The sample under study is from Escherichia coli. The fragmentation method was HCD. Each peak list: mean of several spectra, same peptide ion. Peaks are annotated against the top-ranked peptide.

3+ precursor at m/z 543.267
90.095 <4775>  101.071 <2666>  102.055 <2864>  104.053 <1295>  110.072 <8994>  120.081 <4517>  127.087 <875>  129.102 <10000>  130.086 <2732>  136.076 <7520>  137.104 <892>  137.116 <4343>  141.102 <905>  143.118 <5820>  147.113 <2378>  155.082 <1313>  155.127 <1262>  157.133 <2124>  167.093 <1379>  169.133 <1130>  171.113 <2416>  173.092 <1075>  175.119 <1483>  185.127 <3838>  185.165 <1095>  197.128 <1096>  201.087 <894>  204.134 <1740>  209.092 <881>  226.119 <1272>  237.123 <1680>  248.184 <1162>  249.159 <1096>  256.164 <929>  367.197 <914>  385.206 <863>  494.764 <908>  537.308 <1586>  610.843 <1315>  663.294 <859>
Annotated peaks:
ion	m/z
y2 +AR(+10)	256.16
y3 +E	385.21
y5 +YD	663.29
b2 +AL	185.13
b4-NH3	367.20
a2	157.13
imm Q	101.07
imm E	102.06
imm M	104.05
imm Y	136.08
Best candidate: ALQAMEANK(+8)YDEAR(+10) (90%)
Elemental formula: C55[13C]12H108N14[15N]6O24S; Matched intensity: 25%; Organism: Escherichia coli